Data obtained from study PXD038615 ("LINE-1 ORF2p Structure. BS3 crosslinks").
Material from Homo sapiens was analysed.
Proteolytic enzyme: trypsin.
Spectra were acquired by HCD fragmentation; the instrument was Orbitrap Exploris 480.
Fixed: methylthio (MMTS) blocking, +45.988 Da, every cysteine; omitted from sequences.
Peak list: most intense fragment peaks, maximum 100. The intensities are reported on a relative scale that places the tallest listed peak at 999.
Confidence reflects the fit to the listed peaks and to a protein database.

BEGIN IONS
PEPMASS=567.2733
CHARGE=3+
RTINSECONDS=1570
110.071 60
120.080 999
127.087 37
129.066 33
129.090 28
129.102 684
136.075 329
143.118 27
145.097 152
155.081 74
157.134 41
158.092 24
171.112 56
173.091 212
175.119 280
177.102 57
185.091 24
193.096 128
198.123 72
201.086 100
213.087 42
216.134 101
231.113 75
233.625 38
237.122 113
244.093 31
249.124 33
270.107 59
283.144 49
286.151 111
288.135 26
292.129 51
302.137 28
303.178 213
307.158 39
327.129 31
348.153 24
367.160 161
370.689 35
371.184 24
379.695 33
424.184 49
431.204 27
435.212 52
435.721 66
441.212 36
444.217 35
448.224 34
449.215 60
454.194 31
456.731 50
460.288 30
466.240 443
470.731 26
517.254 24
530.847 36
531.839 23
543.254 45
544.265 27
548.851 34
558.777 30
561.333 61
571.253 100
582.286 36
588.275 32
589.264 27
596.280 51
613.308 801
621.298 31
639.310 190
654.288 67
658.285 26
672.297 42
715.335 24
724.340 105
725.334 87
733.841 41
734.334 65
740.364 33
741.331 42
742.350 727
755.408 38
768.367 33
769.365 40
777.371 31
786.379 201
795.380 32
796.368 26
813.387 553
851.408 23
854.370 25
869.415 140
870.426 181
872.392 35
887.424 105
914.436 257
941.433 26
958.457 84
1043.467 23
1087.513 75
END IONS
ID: KSPGPDGFTAEFYQR [0.99]
Elemental formula: C77H110N20O24; Calculated monoisotopic mass: 1698.8002 Da; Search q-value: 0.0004; Protein match: LINE-1 retrotransposable element ORF2 protein (O00370); Location: 469-483; Organism: Homo sapiens; Precursor neutral mass: 1698.798 Da; Residues the ladder does not order: K1-S2, P3-D6
Fragment ions: 175.12 is y1, 303.18 is y2, 466.24 is y3, 233.63 is y3++, 613.31 is y4, 307.16 is y4++, 742.35 is y5, 813.39 is y6, 914.44 is y7, 216.13 is b2, 582.29 is b6, 639.31 is b7, 786.38 is b8, 887.42 is b9, 444.22 is b9++, 958.46 is b10, 1087.51 is b11, 158.09 is y1-NH3, 286.15 is y2-NH3, 449.22 is y3-NH3, 596.28 is y4-NH3, 724.34 is y5-H2O, 795.38 is y6-H2O, 796.37 is y6-NH3, 733.84 is y13-H2O++, 734.33 is y13-NH3++, 198.12 is b2-H2O, 621.30 is b7-H2O, 768.37 is b8-H2O, 869.42 is b9-H2O, 435.21 is b9-H2O++, 941.43 is b10-NH3, 470.73 is b10-H2O++, 127.09 is internal PG-CO, 145.10 is internal TA-CO, 155.08 is internal PG, 173.09 is internal TA, 185.09 is internal SP, 201.09 is internal AE, 213.09 is internal PD, 231.11 is internal FT-H2O, 249.12 is internal FT, 270.11 is internal GPD, 292.13 is internal YQ, 302.14 is internal TAE, 327.13 is internal GPDG, 348.15 is internal AEF, 367.16 is internal PGPD, 424.18 is internal PGPDG, 571.25 is internal PGPDGF, 589.26 is internal PDGFTA, 120.08 is imm. F, 136.08 is imm. Y